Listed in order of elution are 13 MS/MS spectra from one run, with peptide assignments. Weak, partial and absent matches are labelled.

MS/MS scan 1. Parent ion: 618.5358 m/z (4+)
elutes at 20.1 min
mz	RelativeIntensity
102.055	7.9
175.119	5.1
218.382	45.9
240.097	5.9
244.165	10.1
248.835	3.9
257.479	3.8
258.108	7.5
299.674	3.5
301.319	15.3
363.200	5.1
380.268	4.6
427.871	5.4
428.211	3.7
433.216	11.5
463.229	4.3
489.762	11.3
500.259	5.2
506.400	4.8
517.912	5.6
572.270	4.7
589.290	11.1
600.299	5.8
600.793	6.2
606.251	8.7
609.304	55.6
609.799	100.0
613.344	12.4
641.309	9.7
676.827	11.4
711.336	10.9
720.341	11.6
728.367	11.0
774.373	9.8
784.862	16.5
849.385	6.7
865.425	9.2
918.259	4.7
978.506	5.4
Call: TRWLHSGRGDDASEEGQNGSSPK
How sure: good, 90%
Explained intensity: 24%
Precursor neutral mass: 2470.114 Da
Peaks accounted for: 102.055 immonium E, 244.165 y2, 427.871 b11+++, 572.270 y6-NH3, 589.290 y6, 641.309 b11++, 676.827 b12++, 711.336 b13-H2O++, 720.341 b13++, 774.373 y8, 784.862 b14++, 849.385 b15++

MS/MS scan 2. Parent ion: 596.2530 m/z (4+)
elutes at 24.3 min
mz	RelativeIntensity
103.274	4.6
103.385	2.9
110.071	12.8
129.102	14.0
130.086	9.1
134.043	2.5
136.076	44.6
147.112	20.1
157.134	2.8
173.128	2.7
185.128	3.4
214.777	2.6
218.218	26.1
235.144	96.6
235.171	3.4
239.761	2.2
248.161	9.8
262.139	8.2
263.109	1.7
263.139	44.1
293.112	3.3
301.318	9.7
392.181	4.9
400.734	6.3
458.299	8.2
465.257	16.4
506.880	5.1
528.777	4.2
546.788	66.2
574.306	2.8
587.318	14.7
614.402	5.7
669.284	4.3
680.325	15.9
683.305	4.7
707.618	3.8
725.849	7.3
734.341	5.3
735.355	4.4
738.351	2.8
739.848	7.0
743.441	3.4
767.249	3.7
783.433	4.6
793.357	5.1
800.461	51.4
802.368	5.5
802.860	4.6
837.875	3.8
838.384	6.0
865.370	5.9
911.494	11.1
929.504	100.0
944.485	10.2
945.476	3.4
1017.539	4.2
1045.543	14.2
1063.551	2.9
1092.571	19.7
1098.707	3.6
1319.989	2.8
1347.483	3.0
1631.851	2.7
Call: VYDTRDDDRTAGIHGDCDDDK
How sure: good, 90%
Explained intensity: 35%
Precursor neutral mass: 2380.983 Da
Peaks accounted for: 110.071 immonium H, 129.102 y1-H2O, 130.086 y1-NH3, 136.076 immonium Y, 147.112 y1, 235.144 a2, 262.139 y2, 263.139 b2, 669.284 b18+++, 683.305 b12++, 707.618 b19+++, 739.848 b13++, 767.249 y7, 865.370 b7

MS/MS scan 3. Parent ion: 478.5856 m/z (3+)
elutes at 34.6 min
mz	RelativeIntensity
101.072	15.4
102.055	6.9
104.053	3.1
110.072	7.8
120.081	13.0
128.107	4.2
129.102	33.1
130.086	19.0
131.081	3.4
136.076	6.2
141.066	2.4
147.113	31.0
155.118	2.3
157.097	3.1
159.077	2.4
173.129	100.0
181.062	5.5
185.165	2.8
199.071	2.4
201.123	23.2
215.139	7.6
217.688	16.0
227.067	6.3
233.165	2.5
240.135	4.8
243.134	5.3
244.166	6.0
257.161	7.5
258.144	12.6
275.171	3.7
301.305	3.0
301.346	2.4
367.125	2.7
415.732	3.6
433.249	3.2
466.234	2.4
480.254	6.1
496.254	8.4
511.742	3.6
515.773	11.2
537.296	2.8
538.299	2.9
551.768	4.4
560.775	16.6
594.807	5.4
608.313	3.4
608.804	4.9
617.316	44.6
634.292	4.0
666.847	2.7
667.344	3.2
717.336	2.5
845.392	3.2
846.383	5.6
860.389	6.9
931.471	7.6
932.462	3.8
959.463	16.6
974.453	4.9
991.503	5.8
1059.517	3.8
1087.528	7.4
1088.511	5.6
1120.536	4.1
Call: TVIETCREAGVQK
How sure: firm, 99%
Explained intensity: 63%
Precursor neutral mass: 1432.735 Da
Peaks accounted for: 101.072 immonium Q, 102.055 immonium E, 129.102 y1-H2O, 130.086 y1-NH3, 147.113 y1, 157.097 internal-GV, 173.129 a2, 201.123 b2, 215.139 internal-IE-CO, 243.134 internal-IE, 257.161 y2-H2O, 258.144 y2-NH3, 275.171 y2, 496.254 y9++, 551.768 y10-H2O++, 560.775 y10++, 608.313 y11-H2O++, 608.804 y11-NH3++, 617.316 y11++, 666.847 y12++, 667.344 y12++ isotope, 991.503 y9, 1120.536 y10

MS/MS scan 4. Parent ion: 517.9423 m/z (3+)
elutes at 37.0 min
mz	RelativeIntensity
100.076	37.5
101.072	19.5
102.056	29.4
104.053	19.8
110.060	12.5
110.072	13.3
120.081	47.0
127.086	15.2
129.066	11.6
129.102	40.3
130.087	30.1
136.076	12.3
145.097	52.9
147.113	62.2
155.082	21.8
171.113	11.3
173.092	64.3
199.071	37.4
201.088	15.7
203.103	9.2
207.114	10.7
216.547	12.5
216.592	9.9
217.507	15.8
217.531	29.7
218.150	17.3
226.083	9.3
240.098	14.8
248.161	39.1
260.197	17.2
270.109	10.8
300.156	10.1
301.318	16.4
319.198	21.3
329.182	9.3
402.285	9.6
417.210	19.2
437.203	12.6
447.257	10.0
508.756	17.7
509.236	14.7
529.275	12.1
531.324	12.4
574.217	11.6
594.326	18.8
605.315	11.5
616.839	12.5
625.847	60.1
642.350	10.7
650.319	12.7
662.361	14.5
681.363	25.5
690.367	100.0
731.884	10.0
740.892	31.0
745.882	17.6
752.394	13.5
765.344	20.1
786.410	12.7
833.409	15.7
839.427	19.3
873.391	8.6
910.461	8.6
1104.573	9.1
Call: ATEARIASGTFQATK
How sure: firm, 99%
Explained intensity: 57%
Precursor neutral mass: 1550.805 Da
Peaks accounted for: 101.072 immonium Q, 102.056 immonium E, 120.081 immonium F, 129.102 y1-H2O, 130.087 y1-NH3, 145.097 a2, 147.113 y1, 155.082 b2-H2O, 173.092 b2, 201.088 internal-EA, 248.161 y2, 319.198 y3, 329.182 internal-IASG, 447.257 y4, 529.275 b5, 594.326 y5, 616.839 y12-H2O++, 625.847 y12++, 681.363 y13-H2O++, 690.367 y13++, 731.884 y14-H2O++, 740.892 y14++, 752.394 y7, 839.427 y8, 910.461 y9

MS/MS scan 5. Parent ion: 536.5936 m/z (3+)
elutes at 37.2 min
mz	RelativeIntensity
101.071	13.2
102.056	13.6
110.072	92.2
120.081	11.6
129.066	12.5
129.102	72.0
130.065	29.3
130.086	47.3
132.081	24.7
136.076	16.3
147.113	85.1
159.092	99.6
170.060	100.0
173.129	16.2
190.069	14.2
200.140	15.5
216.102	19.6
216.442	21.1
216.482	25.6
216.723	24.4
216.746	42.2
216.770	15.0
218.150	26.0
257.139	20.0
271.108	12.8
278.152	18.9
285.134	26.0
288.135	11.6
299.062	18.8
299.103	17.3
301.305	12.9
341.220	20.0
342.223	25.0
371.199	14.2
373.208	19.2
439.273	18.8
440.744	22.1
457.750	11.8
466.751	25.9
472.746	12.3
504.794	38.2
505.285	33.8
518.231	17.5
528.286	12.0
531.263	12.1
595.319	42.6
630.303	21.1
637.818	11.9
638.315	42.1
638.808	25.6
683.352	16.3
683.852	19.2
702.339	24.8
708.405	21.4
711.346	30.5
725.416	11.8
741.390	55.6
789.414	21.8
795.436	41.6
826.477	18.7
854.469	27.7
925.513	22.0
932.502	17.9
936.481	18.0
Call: WEQTMHSIYERK
How sure: firm, 99%
Explained intensity: 41%
Precursor neutral mass: 1606.759 Da
Peaks accounted for: 101.071 immonium Q, 102.056 immonium E, 110.072 immonium H, 129.102 y1-H2O, 130.086 y1-NH3, 136.076 immonium Y, 147.113 y1, 159.092 immonium W, 288.135 a2, 457.750 y7-H2O++, 466.751 y7++, 595.319 y4, 637.818 y10-H2O++, 638.315 y10-NH3++, 702.339 y11-H2O++, 708.405 y5, 711.346 y11++, 795.436 y6, 932.502 y7

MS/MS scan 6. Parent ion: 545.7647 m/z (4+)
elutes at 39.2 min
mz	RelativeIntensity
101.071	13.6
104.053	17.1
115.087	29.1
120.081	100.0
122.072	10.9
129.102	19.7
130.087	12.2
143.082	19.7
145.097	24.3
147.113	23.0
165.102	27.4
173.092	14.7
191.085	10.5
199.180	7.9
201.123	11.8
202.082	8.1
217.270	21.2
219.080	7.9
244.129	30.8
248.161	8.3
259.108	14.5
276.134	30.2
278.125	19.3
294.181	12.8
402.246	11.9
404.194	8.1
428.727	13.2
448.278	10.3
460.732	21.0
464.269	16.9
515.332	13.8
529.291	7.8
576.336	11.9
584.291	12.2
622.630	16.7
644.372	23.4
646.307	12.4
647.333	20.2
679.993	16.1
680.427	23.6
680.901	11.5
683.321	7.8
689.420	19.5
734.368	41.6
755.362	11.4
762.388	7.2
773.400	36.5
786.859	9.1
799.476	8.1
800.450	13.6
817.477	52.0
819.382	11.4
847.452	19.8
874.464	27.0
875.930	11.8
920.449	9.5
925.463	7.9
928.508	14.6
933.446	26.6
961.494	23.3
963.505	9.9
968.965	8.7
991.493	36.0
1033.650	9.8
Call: AATADLEQYDRTRHEEFK
How sure: good, 90%
Explained intensity: 32%
Precursor neutral mass: 2179.030 Da
Peaks accounted for: 101.071 immonium Q, 115.087 a2, 120.081 immonium F, 129.102 y1-H2O, 130.087 y1-NH3, 143.082 b2, 147.113 y1, 244.129 b3, 294.181 y2, 584.291 y13+++, 622.630 y14+++, 646.307 y15+++, 679.993 y16+++, 819.382 y12++, 875.930 y13++, 933.446 y14++, 968.965 y15++

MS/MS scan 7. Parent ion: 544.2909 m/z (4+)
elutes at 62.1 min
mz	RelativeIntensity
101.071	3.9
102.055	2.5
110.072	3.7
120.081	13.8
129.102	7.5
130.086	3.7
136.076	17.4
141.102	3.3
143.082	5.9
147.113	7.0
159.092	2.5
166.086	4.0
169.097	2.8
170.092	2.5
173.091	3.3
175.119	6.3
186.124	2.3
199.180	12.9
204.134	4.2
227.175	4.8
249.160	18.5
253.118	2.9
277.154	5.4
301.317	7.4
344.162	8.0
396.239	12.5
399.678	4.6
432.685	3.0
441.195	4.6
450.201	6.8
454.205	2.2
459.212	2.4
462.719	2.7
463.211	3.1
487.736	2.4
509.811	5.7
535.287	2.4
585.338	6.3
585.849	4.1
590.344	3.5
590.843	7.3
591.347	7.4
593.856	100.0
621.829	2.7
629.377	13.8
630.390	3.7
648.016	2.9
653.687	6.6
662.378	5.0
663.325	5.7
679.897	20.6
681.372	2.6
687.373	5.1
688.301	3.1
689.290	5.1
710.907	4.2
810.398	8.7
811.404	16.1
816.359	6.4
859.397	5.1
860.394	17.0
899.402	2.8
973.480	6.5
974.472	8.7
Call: GGTSRDGGQTAPASIRLFQVR
How sure: good, 90%
Explained intensity: 47%
Precursor neutral mass: 2173.134 Da
Peaks accounted for: 101.071 immonium Q, 120.081 immonium F, 141.102 internal-AP-CO, 169.097 internal-AP, 173.091 internal-TA, 175.119 y1, 396.239 y10+++, 399.678 b9-H2O++, 450.201 b10-H2O++, 459.212 b10++, 509.811 y8++, 585.338 y10-NH3++, 593.856 y10++, 629.377 y11++, 653.687 y18+++, 679.897 y12++, 687.373 y19+++, 688.301 b8, 816.359 b9, 899.402 b10-H2O

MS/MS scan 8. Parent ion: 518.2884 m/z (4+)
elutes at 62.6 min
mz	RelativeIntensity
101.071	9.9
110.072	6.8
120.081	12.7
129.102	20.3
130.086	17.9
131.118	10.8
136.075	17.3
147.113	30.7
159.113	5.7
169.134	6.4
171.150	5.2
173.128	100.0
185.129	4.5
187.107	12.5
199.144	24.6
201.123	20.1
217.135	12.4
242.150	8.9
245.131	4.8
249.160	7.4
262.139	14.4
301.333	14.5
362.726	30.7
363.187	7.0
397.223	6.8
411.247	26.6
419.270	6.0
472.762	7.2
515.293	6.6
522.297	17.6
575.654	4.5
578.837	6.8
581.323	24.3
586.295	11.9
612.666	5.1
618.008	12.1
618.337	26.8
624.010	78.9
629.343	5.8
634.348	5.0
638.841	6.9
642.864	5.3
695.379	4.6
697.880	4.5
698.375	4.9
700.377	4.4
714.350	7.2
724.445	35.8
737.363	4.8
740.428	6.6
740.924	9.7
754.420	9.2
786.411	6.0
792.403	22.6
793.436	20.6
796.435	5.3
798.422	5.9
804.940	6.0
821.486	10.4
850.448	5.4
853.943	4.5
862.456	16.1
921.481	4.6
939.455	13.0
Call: SLQSRVDQIVGRGPTITDK
How sure: firm, 99%
Explained intensity: 44%
Precursor neutral mass: 2069.124 Da
Peaks accounted for: 101.071 immonium Q, 129.102 y1-H2O, 130.086 y1-NH3, 147.113 y1, 173.128 a2, 201.123 b2, 242.150 internal-LQ, 262.139 y2, 363.187 y3, 472.762 y9++, 522.297 y10++, 578.837 y11++, 581.323 y16+++, 624.010 y17+++, 634.348 y12-NH3++, 642.864 y12++, 700.377 y13++, 786.411 b7

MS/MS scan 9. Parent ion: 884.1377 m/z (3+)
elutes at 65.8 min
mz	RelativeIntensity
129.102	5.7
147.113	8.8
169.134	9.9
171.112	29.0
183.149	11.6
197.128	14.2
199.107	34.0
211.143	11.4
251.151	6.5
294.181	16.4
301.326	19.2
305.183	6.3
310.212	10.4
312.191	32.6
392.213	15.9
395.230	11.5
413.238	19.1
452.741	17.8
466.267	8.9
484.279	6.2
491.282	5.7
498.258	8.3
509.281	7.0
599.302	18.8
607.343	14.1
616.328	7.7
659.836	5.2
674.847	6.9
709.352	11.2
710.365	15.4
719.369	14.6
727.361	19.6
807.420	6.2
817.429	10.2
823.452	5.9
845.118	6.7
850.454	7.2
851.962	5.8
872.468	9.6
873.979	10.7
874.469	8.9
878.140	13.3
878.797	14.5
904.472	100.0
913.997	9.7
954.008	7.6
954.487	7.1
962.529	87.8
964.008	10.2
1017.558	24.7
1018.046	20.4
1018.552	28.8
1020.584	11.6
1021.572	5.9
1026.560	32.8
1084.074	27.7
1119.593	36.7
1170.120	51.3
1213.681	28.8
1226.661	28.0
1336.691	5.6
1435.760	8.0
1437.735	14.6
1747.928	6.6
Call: TPLTADQPPTRSTAPVLPTNTVSSAK
How sure: firm, 98%
Explained intensity: 88%
Precursor neutral mass: 2649.391 Da
Peaks accounted for: 129.102 y1-H2O, 147.113 y1, 169.134 internal-PV-CO, 171.112 a2, 183.149 internal-PL-CO, 197.128 internal-PV, 199.107 b2, 211.143 internal-PL, 294.181 b3-H2O, 305.183 y3, 310.212 internal-PVL, 312.191 b3, 392.213 y4, 395.230 b4-H2O, 413.238 b4, 452.741 y9++, 466.267 b5-H2O, 484.279 b5, 491.282 y5, 498.258 internal-PLTAD, 509.281 y10++, 599.302 b6, 607.343 y12++, 674.847 b13-H2O++, 709.352 b7-H2O, 710.365 b14-H2O++, 719.369 b14++, 727.361 b7, 807.420 y8, 817.429 b16++, 850.454 y25+++, 873.979 b17++, 878.140 prec-H2O+++, 904.472 y9, 913.997 y18++, 954.008 y19-NH3++, 962.529 y19++, 964.008 b19-H2O++, 1017.558 y10, 1018.046 y20-NH3++, 1018.552 y20-NH3++ isotope, 1026.560 y20++, 1084.074 y21++, 1119.593 y22++, 1170.120 y23++, 1213.681 y12, 1226.661 y24++, 1437.735 b14

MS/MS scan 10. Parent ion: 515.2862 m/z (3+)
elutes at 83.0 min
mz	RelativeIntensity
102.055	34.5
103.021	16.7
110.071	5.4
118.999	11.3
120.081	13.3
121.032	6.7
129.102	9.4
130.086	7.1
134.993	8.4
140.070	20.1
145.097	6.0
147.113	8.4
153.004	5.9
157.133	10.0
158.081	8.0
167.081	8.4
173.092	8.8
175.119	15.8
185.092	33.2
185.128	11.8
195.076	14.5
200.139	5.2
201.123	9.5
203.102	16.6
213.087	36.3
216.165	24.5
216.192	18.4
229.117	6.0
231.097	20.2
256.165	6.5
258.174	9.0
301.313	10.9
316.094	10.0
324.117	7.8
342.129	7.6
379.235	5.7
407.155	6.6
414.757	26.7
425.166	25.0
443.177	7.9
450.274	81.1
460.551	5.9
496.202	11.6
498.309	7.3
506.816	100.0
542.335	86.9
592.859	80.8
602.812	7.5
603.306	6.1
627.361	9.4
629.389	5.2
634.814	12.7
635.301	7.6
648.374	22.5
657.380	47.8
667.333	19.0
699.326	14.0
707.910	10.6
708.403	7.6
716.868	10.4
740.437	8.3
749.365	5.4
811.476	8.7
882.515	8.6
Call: ETETALAALEARLR
How sure: firm, 99%
Explained intensity: 63%
Precursor neutral mass: 1542.837 Da
Peaks accounted for: 102.055 a1, 145.097 internal-TA-CO, 157.133 internal-AL-CO, 173.092 internal-TA, 175.119 y1, 185.128 internal-AL, 203.102 a2, 213.087 b2-H2O, 231.097 b2, 256.165 internal-ALA, 258.174 y4++, 342.129 b3-H2O, 379.235 y6++, 414.757 y7++, 443.177 b4-H2O, 450.274 y8++, 498.309 y4-NH3, 506.816 y9++, 542.335 y10++, 592.859 y11++, 627.361 y5-NH3, 648.374 y12-H2O++, 657.380 y12++, 707.910 y13++, 740.437 y6-NH3, 811.476 y7-NH3, 882.515 y8-NH3

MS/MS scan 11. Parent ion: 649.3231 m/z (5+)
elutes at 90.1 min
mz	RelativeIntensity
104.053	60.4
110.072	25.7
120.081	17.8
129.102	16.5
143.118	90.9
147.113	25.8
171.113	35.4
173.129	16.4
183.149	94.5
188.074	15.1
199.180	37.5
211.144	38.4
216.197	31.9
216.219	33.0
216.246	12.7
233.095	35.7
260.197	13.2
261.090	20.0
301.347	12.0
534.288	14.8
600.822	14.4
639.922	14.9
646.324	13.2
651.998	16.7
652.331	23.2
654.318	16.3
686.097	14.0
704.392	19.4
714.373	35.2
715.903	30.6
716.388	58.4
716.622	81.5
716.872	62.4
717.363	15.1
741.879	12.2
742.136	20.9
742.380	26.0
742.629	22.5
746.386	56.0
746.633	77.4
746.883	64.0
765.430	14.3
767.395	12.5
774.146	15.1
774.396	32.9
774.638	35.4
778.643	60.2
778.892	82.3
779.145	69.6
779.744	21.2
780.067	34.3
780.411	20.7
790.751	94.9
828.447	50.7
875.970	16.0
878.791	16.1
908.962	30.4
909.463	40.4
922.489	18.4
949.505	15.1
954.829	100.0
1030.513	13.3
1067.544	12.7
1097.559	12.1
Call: MEEIGRISIEMHGTLEDQLSHLRQYEK
How sure: tentative, 60%
Precursor neutral mass: 3241.579 Da
Peaks accounted for: 104.053 immonium M, 110.072 immonium H, 129.102 y1-H2O, 147.113 y1, 233.095 a2, 261.090 b2, 651.998 y16+++, 652.331 y16+++ isotope, 908.962 y15++, 909.463 y15++ isotope

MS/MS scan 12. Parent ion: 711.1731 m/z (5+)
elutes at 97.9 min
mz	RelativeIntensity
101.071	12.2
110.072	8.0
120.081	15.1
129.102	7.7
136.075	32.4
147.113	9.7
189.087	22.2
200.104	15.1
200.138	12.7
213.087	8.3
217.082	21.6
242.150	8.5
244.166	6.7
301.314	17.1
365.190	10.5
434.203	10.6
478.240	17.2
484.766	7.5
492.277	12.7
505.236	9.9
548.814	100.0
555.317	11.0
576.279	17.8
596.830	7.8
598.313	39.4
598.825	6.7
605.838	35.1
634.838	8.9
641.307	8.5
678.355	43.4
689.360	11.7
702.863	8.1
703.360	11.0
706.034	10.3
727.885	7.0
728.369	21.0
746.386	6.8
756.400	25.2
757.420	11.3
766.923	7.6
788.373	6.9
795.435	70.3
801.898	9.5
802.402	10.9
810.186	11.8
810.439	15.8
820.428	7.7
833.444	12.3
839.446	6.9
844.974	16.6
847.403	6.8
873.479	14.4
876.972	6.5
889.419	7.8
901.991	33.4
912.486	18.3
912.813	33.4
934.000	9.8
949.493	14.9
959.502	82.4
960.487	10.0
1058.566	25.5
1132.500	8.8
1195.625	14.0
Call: AGAYAAALQGYQDGVHILLQGVSGDPSPARREGVK
How sure: good, 90%
Explained intensity: 34%
Precursor neutral mass: 3550.829 Da
Peaks accounted for: 101.071 a2, 110.072 immonium H, 129.102 y1-H2O, 136.075 immonium Y, 147.113 y1, 200.104 b3, 434.203 b5, 505.236 b6, 548.814 y10++, 576.279 b7, 634.838 y12++, 678.355 y13++, 689.360 b8, 727.885 y14++, 756.400 y15++, 820.428 y16++, 876.972 y17++, 912.486 y26+++, 912.813 y26+++ isotope

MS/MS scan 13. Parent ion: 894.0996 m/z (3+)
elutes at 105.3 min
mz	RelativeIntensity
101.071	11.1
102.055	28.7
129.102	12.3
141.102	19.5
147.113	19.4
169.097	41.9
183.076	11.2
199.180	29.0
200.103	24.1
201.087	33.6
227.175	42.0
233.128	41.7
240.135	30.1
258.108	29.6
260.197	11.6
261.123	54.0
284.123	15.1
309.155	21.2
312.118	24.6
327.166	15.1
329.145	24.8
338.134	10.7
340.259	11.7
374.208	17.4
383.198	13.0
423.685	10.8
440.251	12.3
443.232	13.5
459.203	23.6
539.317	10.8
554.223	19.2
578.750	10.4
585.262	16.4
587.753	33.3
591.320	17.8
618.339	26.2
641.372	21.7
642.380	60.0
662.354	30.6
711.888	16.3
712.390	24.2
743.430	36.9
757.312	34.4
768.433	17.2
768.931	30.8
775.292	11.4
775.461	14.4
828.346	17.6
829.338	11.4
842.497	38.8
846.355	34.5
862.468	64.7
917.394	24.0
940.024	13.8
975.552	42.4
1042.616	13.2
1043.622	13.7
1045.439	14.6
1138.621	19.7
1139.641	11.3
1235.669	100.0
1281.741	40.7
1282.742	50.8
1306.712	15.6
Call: EPESFNAAAQEAEAPYISIACDLIK
How sure: firm, 99%
Explained intensity: 36%
Precursor neutral mass: 2679.277 Da
Peaks accounted for: 101.071 immonium Q, 102.055 a1, 129.102 y1-H2O, 147.113 y1, 260.197 y2, 329.145 internal-AQE, 338.134 b3-H2O, 374.208 internal-PYI, 591.320 y5, 618.339 y11++, 662.354 y6, 757.312 b7-H2O, 828.346 b8-H2O, 829.338 b8-NH3, 846.355 b8, 862.468 y8, 917.394 b9, 975.552 y9, 1138.621 y10, 1235.669 y11, 1306.712 y12
Looks chimeric with: LLLADENGRVGGINLLTAGALAGVPAASLVTPADVIK/4 at m/z 893.26, with 227.175 b2, 340.259 b3, 642.380 y6, 743.430 y7, 842.497 y8, 1042.616 y10, 1281.741 y13

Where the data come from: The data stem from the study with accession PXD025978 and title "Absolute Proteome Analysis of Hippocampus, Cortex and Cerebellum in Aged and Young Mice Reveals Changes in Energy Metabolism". The sample material stems from Mus musculus. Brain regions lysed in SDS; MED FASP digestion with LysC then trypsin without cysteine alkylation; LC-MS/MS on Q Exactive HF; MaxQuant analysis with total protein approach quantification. Recorded for this sample: strain: C57BL/10J; extract: SDS lysate, MED FASP LysC and trypsin digest. enzyme=trypsin. Instrument and fragmentation method: Q Exactive HF, HCD.